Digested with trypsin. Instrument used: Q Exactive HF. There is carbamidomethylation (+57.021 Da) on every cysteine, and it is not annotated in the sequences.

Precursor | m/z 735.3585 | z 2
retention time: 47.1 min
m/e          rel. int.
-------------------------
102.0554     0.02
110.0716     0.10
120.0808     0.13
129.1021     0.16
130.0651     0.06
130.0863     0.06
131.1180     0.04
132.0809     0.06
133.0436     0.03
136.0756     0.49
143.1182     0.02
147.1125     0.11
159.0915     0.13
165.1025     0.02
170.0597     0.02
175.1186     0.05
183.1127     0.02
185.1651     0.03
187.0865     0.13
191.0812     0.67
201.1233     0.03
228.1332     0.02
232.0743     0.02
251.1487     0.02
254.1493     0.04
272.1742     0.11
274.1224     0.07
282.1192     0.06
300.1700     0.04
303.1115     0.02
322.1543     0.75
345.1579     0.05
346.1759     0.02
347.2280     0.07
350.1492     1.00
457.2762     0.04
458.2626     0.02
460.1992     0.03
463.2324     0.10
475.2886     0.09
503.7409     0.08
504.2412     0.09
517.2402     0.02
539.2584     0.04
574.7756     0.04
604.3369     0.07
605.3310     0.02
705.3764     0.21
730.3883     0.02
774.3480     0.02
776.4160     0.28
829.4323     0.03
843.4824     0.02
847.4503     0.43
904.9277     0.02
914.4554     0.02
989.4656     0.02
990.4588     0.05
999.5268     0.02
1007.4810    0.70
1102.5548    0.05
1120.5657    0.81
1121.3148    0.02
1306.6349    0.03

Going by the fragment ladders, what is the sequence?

A precursor at m/z 735.3585 with charge 2+ means a neutral mass of 1468.702 Da.

y series (read from the C-terminus; start 19.018, water plus a proton):
y1 147.1125: +128.0947 = K
y3 347.2280: +200.1155 = a gap that may be L/I + S, or T + V (this step gives no order)
y4 475.2886: +128.0606 = Q
y6 705.3764: +230.0878 = a gap that may be E + T (this step gives no order)
y7 776.4160: +71.0396 = A
y8 847.4503: +71.0343 = A
y9 1007.4810: +160.0307 = C(+57.02)
y10 1120.5657: +113.0847 = L/I
y11 1306.6349: +186.0692 = W
Taking the last y ion from MH+ leaves 163.07 = Y

Take a proton (1.007) as the start and read the b series from the N-terminus:
b2 350.1492: +349.1419 = a gap that may be W + Y (this step gives no order)
b3 463.2324: +113.0832 = L/I

These steps get as far as YWLCAA[gap 230.0878]Q[gap 200.1155]K, leaving the gaps open. L = Leu or Ile.

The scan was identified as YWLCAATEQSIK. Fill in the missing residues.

230.0878 Da is TE, whose residues add up to 230.090.
200.1155 Da is SI, whose residues add up to 200.116.
Peptide mass: 1468.702 Da (calculated).

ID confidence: very strong
Annotation: 147.1125 -> y1+ | 347.2280 -> y3+ | 475.2886 -> y4+ | 705.3764 -> y6+ | 776.4160 -> y7+ | 847.4503 -> y8+ | 1007.4810 -> y9+ | 504.2412 -> y9++ | 1120.5657 -> y10+ | 1306.6349 -> y11+ | 350.1492 -> b2+ | 463.2324 -> b3+ | 129.1021 -> y1-H2O+ | 130.0863 -> y1-NH3+ | 457.2762 -> y4-H2O+ | 458.2626 -> y4-NH3+ | 829.4323 -> y8-H2O+ | 989.4656 -> y9-H2O+ | 990.4588 -> y9-NH3+ | 1102.5548 -> y10-H2O+ | 322.1543 -> a2+ | 183.1127 -> internal SI-H2O | 201.1233 -> internal SI | 232.0743 -> internal CA | 272.1742 -> internal WL-CO | 274.1224 -> internal LC | 300.1700 -> internal WL | 303.1115 -> internal CAA | 345.1579 -> internal LCA | 460.1992 -> internal WLC | 102.0554 -> immonium E | 133.0436 -> immonium C(cam) | 136.0756 -> immonium Y | 159.0915 -> immonium W